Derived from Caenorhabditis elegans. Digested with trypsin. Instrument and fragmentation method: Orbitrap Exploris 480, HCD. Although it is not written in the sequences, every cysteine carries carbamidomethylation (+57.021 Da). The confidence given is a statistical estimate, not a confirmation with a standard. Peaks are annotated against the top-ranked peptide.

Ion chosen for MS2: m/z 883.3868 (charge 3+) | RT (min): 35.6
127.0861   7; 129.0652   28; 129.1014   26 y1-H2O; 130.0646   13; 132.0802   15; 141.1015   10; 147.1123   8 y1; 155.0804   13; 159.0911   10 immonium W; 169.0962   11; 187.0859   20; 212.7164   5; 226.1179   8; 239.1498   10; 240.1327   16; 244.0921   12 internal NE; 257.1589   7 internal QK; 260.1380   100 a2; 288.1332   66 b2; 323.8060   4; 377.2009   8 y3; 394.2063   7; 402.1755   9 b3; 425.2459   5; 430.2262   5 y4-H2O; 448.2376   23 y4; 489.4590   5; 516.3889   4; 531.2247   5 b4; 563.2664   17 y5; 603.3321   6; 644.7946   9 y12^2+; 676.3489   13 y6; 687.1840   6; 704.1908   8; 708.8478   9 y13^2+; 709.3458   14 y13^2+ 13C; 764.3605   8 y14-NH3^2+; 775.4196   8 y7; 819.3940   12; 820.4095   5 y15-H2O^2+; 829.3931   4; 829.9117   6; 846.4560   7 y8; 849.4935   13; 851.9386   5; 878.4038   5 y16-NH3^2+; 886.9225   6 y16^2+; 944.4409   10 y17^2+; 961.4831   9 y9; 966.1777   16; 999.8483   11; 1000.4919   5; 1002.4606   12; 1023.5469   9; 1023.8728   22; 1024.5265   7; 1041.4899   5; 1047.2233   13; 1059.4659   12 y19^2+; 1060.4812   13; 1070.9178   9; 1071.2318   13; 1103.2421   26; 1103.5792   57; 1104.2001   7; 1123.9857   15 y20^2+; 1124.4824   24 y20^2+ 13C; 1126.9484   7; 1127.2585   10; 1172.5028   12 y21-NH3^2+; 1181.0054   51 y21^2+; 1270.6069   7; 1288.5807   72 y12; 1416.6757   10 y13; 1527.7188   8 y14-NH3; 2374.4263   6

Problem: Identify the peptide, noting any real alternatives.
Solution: TWNEDDDDIQKPDDDAVIDATEK - 0.99

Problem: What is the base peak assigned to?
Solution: The m/z 260.1380 peak is a2, meaning the first 2 residues (TW), charge 1+, minus CO.

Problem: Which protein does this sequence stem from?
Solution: Uncharacterized protein T27F2.1 (T27F2.1, Q22836), residues 129 to 151.

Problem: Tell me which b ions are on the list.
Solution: b2, b3 and b4.